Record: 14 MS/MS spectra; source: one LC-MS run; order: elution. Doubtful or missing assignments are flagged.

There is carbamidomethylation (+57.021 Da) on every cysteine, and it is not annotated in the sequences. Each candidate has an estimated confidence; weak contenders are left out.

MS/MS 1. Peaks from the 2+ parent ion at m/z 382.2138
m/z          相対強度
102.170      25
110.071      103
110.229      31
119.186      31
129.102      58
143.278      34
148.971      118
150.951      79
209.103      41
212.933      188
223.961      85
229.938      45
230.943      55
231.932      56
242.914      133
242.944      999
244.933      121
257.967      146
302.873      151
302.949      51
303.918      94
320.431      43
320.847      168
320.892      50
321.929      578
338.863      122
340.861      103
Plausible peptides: unidentified

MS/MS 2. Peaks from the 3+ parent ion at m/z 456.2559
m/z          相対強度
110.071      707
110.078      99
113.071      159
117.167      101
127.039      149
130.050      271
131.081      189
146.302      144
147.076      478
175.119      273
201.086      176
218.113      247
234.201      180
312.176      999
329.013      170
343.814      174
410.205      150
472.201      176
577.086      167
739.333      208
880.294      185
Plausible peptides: unidentified

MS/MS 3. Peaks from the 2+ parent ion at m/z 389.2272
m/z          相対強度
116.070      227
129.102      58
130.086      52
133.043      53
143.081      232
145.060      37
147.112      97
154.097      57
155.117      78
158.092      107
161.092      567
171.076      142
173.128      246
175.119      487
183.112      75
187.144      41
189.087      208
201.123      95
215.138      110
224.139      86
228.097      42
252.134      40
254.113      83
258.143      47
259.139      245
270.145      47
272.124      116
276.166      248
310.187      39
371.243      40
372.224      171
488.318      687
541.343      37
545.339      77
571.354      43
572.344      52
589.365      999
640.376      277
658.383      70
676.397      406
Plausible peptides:
- TSTVLTR (fairly high)
Theoretical neutral mass: 776.4392 Da
Share of listed intensity explained: 76%
Fragment annotation: y1-NH3 at 158.092 | a2 at 161.092 | b2-H2O at 171.076 | TV-CO internal at 173.128 | y1 at 175.119 | TV-H2O internal at 183.112 | LT-CO internal at 187.144 | b2 at 189.087 | TV internal at 201.123 | LT internal at 215.138 | y2-NH3 at 259.139 | b3-H2O at 272.124 | y2 at 276.166 | y3-H2O at 371.243 | y3-NH3 at 372.224 | y4 at 488.318 | y5-H2O at 571.354 | y5-NH3 at 572.344 | y5 at 589.365 | y6-H2O at 658.383 | y6 at 676.397

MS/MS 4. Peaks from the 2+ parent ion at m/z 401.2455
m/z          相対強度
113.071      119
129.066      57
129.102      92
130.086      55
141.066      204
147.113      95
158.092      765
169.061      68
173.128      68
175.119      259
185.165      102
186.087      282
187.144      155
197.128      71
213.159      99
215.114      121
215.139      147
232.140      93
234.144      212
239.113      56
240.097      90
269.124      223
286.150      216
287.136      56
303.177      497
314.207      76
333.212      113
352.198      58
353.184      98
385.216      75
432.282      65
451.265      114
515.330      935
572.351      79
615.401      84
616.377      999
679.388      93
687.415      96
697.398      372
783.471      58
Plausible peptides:
- QQLVVSK (fairly high)
Theoretical neutral mass: 800.4756 Da
Share of listed intensity explained: 14%
Fragment annotation: y1-H2O at 129.102 | y1-NH3 at 130.086 | y1 at 147.113 | y2 at 234.144 | b2-H2O at 239.113 | b2-NH3 at 240.097 | y3 at 333.212 | b3-H2O at 352.198 | b3-NH3 at 353.184 | y4 at 432.282 | b4-H2O at 451.265

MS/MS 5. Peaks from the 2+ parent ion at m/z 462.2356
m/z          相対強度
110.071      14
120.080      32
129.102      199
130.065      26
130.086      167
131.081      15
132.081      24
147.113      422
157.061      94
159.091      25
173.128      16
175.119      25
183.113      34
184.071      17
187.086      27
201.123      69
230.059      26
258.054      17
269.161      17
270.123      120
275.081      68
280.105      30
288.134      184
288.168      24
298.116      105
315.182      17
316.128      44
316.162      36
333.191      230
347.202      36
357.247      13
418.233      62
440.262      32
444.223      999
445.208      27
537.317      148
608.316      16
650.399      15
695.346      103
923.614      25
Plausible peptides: unknown

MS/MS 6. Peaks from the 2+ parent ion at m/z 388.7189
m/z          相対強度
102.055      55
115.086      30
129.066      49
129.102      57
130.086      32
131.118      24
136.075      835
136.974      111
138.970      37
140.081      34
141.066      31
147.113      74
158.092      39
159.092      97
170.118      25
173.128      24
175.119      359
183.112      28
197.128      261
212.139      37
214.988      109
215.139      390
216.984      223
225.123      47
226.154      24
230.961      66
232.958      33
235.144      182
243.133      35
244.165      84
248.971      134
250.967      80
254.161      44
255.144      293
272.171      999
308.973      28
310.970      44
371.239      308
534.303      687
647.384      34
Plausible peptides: none found

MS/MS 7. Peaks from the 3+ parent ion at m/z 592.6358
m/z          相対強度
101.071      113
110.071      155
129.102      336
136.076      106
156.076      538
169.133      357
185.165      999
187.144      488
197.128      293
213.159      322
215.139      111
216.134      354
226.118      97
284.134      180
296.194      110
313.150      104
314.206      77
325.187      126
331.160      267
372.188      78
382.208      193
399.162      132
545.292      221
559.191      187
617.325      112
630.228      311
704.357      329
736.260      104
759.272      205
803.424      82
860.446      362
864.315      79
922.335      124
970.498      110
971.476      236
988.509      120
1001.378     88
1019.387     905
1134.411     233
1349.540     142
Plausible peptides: unknown

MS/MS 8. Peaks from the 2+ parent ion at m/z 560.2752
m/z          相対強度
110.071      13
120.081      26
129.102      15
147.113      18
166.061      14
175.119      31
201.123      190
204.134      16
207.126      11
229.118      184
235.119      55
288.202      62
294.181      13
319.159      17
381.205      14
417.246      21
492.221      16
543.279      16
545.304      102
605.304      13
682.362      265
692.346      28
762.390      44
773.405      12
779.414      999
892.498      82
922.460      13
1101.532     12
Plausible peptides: unidentified

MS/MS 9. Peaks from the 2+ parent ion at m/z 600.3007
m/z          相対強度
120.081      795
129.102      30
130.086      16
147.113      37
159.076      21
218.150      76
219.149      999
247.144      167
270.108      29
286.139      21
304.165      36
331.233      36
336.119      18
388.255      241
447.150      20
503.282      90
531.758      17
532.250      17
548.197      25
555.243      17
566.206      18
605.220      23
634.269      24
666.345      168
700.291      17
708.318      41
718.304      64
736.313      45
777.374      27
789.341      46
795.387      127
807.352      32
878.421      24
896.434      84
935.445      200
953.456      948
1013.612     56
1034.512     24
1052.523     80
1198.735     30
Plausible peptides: no confident match

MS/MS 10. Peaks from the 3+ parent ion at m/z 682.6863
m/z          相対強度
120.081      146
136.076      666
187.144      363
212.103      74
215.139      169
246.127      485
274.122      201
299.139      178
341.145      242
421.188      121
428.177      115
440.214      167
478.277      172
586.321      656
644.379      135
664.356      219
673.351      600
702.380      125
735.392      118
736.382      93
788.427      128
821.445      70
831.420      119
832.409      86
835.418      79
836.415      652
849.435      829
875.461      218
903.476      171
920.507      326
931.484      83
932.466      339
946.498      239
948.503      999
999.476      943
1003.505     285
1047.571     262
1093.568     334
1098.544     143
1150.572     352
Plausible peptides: not identified

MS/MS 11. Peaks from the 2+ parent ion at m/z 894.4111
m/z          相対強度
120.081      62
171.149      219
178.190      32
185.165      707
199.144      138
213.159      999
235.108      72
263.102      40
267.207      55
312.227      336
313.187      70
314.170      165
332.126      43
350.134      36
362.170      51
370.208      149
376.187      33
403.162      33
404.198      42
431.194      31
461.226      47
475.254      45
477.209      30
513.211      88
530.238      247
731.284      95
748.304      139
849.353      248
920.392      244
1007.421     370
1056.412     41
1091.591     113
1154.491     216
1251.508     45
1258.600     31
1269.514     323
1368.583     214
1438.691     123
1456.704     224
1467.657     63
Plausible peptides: no confident match

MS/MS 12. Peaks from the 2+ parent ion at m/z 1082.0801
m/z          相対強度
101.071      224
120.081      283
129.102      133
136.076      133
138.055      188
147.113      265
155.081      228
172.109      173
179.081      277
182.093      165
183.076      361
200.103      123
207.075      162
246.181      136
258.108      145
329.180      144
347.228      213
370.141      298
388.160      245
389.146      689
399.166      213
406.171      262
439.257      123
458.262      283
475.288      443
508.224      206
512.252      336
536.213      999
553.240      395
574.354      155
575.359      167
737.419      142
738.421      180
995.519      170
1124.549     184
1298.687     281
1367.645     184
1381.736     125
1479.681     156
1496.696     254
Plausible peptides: not identified

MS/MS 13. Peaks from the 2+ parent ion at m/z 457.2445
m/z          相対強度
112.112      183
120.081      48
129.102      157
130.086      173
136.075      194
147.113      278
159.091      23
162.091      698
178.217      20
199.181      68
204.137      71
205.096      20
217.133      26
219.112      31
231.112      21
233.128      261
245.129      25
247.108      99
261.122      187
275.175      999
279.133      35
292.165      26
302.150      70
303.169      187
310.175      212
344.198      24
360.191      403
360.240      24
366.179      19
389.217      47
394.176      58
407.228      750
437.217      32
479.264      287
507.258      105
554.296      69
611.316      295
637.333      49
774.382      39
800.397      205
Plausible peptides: unidentified

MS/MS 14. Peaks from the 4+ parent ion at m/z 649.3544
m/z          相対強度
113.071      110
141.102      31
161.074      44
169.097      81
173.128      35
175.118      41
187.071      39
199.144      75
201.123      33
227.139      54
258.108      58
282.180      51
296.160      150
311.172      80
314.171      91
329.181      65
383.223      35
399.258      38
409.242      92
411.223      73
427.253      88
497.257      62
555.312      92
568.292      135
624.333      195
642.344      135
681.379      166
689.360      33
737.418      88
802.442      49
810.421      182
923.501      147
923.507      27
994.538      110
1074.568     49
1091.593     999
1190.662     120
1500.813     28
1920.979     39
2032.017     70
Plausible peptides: unassigned

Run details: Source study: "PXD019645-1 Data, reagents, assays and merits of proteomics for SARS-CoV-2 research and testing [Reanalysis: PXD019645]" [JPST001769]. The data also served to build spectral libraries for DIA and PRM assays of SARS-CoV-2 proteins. Enzyme: trypsin. Spectra from Orbitrap Fusion Lumos.